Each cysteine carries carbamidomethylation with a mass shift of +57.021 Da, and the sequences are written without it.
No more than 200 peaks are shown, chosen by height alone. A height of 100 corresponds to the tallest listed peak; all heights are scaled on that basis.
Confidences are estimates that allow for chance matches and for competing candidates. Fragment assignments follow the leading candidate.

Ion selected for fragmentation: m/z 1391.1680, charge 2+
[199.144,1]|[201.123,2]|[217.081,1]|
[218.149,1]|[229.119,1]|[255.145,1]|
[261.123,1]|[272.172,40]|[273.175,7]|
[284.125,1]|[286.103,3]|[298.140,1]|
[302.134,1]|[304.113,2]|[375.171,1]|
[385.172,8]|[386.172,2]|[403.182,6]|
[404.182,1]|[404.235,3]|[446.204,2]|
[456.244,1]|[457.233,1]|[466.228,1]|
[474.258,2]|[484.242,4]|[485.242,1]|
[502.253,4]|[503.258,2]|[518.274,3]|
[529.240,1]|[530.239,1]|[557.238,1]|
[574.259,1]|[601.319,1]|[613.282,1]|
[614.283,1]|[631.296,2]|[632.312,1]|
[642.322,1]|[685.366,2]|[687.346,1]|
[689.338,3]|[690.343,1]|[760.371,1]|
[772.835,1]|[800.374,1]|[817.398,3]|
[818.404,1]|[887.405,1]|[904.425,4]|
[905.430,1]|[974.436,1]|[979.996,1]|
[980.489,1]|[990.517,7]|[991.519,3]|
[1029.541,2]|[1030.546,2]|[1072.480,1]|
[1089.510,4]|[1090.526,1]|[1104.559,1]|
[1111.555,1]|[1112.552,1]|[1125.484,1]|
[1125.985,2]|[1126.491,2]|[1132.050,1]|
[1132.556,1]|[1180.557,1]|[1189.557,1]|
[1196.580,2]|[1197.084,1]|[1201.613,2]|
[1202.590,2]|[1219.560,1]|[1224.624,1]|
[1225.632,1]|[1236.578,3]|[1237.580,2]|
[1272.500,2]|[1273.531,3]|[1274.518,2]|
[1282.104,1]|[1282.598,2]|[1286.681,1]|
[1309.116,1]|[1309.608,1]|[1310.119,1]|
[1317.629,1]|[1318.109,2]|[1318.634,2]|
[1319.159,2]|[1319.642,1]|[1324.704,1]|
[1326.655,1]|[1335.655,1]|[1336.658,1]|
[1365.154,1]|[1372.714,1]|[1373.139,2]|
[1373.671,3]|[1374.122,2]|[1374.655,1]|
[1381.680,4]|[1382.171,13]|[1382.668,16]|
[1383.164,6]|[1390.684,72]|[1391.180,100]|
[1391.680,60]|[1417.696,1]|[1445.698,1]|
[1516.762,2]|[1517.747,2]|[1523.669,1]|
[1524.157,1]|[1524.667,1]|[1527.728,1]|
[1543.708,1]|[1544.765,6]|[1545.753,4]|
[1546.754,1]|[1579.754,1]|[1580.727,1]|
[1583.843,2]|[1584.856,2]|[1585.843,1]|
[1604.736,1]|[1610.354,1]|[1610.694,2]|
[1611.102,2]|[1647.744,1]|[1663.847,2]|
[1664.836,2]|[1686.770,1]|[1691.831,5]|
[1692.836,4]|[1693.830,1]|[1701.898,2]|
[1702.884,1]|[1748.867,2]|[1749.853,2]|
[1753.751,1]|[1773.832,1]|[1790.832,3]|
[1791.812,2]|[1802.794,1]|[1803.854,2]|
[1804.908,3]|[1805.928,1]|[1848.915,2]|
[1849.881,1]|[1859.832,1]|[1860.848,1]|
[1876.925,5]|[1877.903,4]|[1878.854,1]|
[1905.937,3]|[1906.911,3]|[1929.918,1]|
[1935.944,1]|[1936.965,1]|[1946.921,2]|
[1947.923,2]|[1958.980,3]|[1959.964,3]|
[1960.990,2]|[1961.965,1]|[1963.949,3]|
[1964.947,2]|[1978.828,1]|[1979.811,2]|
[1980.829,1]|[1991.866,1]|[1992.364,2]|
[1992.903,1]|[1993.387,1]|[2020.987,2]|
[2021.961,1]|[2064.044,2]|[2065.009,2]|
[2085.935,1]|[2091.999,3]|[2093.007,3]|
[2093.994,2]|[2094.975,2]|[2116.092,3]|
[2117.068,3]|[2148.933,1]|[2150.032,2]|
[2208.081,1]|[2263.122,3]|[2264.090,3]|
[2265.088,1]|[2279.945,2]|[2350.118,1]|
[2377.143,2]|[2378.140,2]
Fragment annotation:
y2-NH3: 201.123
y2: 218.149
y3: 404.235
b5: 446.204
y4: 518.274
b6-NH3: 557.238
b6: 574.259
y5: 632.312
b7: 687.346
y6: 689.338
y6 13C: 690.343
y7: 760.371
y8-NH3: 800.374
y8: 817.398
y8 13C: 818.404
y9-NH3: 887.405
y9: 904.425
y9 13C: 905.430
b9: 990.517
b9 13C: 991.519
y11-NH3: 1072.480
y11: 1089.510
b23-H2O^2+: 1180.557
b23^2+: 1189.557
b11: 1202.590
y12-NH3: 1219.560
y12: 1236.578
y12 13C: 1237.580
b24^2+: 1282.598
b25-H2O^2+: 1309.116
b25-H2O^2+ 13C: 1309.608
b25-H2O^2+ 13C2: 1310.119
y13-H2O: 1317.629
b25^2+: 1318.109
y13-NH3: 1318.634
y13-NH3 13C: 1319.642
y13: 1335.655
y13 13C: 1336.658
precursor-H2O^2+: 1382.171
precursor-H2O^2+ 13C: 1382.668
precursor-H2O^2+ 13C2: 1383.164
b14-H2O: 1527.728
y15: 1579.754
y17: 1791.812
b17: 1877.903
y18-H2O: 1929.918
b18-H2O: 1946.921
b18-H2O 13C: 1947.923
b19: 2021.961
b21: 2150.032
y20: 2208.081
b22: 2264.090
b22 13C: 2265.088
First choice: SGPFGQIFRPDN(-nh3)FVFGQSGAGNNWAK
Estimated confidence: 0.55
Not ruled out: SGPFGQIFRPDNFVFGQ(-nh3)SGAGNNWAK [0.10]
Same sequence; the site is what is uncertain.

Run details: Source organism: Homo sapiens. Sample conditions: material: anti-Flag immunoprecipitate from whole-cell lysate; extract: Flag affinity pull-down, SDS-PAGE gel bands. For digestion, trypsin was used. Fragmentation by HCD; spectra measured on Q Exactive HF.